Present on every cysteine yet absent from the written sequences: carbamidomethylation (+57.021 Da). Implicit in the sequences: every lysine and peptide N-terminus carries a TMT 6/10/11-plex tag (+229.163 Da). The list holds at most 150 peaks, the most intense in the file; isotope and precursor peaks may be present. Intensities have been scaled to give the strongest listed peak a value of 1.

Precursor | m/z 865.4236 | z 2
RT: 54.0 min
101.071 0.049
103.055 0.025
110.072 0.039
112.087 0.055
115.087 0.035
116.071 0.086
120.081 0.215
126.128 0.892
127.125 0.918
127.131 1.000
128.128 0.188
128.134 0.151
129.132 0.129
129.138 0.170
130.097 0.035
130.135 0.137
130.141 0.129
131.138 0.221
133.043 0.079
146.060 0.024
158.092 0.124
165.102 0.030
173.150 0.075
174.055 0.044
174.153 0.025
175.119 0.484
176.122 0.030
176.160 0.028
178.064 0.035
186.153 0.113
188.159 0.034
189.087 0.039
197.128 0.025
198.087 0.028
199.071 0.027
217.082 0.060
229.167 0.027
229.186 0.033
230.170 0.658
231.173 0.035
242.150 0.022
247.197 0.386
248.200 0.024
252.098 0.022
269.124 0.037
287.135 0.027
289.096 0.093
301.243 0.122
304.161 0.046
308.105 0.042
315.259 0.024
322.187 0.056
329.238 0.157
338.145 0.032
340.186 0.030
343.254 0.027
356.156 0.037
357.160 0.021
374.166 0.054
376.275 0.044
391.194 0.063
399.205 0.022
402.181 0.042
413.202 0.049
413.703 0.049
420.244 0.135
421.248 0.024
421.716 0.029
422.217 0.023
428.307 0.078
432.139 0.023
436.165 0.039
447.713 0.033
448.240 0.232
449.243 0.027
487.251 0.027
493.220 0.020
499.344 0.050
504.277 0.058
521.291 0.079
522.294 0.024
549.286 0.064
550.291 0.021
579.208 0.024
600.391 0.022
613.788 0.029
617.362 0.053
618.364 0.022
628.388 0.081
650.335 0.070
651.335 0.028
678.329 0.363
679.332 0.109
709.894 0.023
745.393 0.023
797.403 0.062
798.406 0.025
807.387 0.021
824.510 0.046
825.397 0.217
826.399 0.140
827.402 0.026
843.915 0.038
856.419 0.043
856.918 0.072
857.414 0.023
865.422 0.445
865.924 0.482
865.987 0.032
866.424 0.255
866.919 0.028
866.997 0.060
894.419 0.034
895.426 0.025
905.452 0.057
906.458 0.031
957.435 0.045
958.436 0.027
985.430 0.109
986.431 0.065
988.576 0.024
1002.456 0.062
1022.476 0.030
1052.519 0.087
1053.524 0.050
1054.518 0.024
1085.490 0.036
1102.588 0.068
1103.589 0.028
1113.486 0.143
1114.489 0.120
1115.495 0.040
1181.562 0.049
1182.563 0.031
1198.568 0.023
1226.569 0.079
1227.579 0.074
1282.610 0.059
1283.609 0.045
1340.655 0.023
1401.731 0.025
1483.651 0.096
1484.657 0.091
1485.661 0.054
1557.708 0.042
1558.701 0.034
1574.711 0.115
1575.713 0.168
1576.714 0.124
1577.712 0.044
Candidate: W(diox)TEFCQLLSER
How sure: 90%
Modified residues: dioxidation on W1
Matched intensity: 74%
Bond coverage: 10 of 10
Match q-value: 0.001
Protein match: Dystrophin (Dmd, P11531)
Location: 814-824
Protein's organism: Mus musculus
Residues the ladder does not order: none
Fragment ions: reporter 127.131, reporter 127.125, reporter 126.128, tag ion 230.170, y1 175.119, precursor^2 iso1 865.924, precursor^2 865.422, b3 678.329, precursor^2 iso2 866.424, b1 448.240, reporter 131.138, b4 825.397, imm(F) 120.081, reporter 128.128, reporter 129.138, reporter 128.134, b6 1113.486, b4 iso1 826.399, reporter 130.135, a1 420.244, reporter 129.132, reporter 130.141, y1-NH3 158.092, b6 iso1 1114.489, b5 985.430, b3 iso1 679.332, CQ internal 289.096, y8 1052.519, imm(C(cam)) 133.043, a2 521.291, b7 1226.569, b7 iso1 1227.579, precursor-NH3^2 856.918, a3 650.335, b5 iso1 986.431, b2 549.286, y3 391.194, a4 797.403, SE internal 217.082, y10 1282.610, y4 504.277, y7 905.452, imm(R-NH3) 112.087, y3-NH3 374.166, y5 617.362, y8 iso1 1053.524, imm(Q) 101.071, y9 1181.562, y2 304.161, a5 957.435, y10 iso1 1283.609, precursor-H2O^2 856.419, CQL internal 402.181, FC internal 308.105, b6 iso2 1115.495, SE-CO internal 189.087, FCQ internal 436.165, a6 1085.490, tag ion iso1 231.173, y7 iso1 906.458, y9 iso1 1182.563, y1 iso1 176.122, a3 iso1 651.335, precursor^2 iso3 866.919, SE-H2O internal 199.071, a5 iso1 958.436, b1 iso1 449.243, y4-NH3 487.251, y2-NH3 287.135, b4 iso2 827.402, a4 iso1 798.406, a2 iso1 522.294, y8 iso2 1054.518, a1 iso1 421.248, precursor-NH3^2 iso1 857.414, QL internal 242.150, y5 iso1 618.364, b4-H2O 807.387, b2 iso1 550.291

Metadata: Biological source: Mus musculus. Sample conditions: strain: C57BL/6 background; material: tibialis anterior muscle; health: mixed: healthy and Duchenne muscular dystrophy models; multiplexed genotypes: wild type, mdx, mdx52 (3 mice each); fraction: IEF fraction 50. Protein digestion was performed with trypsin. For these measurements the instrument was Q Exactive and fragmentation was done by HCD.